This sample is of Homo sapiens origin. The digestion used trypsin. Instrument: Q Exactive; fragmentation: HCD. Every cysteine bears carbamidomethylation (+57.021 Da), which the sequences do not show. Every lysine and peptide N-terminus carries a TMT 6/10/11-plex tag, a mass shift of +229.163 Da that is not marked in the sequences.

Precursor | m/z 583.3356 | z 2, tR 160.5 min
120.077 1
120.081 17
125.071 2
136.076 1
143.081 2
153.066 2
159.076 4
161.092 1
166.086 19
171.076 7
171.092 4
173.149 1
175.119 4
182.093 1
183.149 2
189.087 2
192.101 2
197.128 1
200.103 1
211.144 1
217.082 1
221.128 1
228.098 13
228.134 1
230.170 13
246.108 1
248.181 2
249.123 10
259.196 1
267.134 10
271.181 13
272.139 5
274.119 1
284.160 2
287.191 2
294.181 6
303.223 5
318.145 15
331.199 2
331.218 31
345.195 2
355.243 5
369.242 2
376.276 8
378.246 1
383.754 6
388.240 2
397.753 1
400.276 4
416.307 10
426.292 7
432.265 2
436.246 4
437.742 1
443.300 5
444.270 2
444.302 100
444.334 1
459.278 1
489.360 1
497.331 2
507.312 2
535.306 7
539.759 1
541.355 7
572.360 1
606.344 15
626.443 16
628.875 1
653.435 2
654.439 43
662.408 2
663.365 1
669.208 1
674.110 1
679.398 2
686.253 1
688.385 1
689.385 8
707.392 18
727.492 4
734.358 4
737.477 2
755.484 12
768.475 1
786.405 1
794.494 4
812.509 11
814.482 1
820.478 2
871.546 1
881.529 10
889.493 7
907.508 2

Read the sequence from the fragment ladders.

The uncharged mass of the precursor at m/z 583.3356 (2+) is 1164.657 Da.

b ions read from the N-terminal end; the starting point is a proton (1.007):
b1 331.218: +330.211 = T with the terminal +229.16
b2 444.302: +113.084 = L/I
b3 541.355: +97.053 = P
b4 654.439: +113.084 = L/I
b5 755.484: +101.045 = T
b6 812.509: +57.025 = G
From the last b ion to the whole peptide (MH+ - H2O): 335.14 = residues not identified by this step

Reading, N- to C-terminus: TLPLTG(335.14 Da) (unresolved stretches are given as masses). L = Leu or Ile.

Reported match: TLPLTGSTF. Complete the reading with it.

335.14 Da is STF, whose residues add up to 335.148.
Its calculated mass is 1164.659 Da, and the precursor gives 1164.657.

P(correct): 99%
Explained peaks:
166.086 → y1
267.134 → y2
331.218 → b1
444.302 → b2
541.355 → b3
654.439 → b4
755.484 → b5
812.509 → b6
249.123 → y2-18
426.292 → b2-18
737.477 → b5-18
794.494 → b6-18
881.529 → b7-18
303.223 → a1
416.307 → a2
626.443 → a4
727.492 → a5
159.076 → internal-TG
161.092 → internal-ST-28
171.076 → internal-ST-18
183.149 → internal-LP-28
189.087 → internal-ST
211.144 → internal-LP
228.098 → internal-TGS-18
246.108 → internal-TGS
120.081 → imm. F
230.170 → tag ion